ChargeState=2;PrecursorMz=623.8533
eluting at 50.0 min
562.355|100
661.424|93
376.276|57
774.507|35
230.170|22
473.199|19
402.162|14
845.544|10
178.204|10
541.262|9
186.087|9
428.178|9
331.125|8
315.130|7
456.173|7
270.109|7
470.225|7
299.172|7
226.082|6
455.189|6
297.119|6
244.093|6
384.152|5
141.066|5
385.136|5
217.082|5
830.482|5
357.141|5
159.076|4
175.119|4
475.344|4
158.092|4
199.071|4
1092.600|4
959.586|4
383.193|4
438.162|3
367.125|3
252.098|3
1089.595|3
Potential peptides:
#1 ASENAIVWK[+229.1629], 99%
Calculated mass: 1245.6920 Da; Mass error: +0.0 ppm; Bond coverage: 7 of 8; Organism: Mus musculus; Measured neutral mass: 1245.692 Da; Residues the ladder does not order: A1-S2
What each peak is: y2 at 562.355, y3 at 661.424, y1 at 376.276, y4 at 774.507, cleaved tag at 230.170, b5 at 473.199, b4 at 402.162, y5 at 845.544, int. NA at 186.087, int. SEN at 331.125, int. ENA at 315.130, b5-NH3 at 456.173, b3-H2O at 270.109, int. NAI at 299.172, int. EN-H2O at 226.082, b5-H2O at 455.189, int. ENA-H2O at 297.119, int. EN at 244.093, b4-H2O at 384.152, b2-H2O at 141.066, b4-NH3 at 385.136, int. SE at 217.082, b2 at 159.076, int. NA-CO at 158.092, int. SE-H2O at 199.071, y6 at 959.586

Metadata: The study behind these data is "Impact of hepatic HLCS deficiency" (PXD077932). Material from Mus musculus was analysed. Sample details: run type: fraction series; material: liver; genotype: Hlcs floxed; time: 24 h fasted; tmt mix: eGFP-injected control and iCre-injected Hlcs liver knockout; fraction: 15. enzyme=trypsin. Spectra from Orbitrap Fusion Lumos, fragmentation method HCD.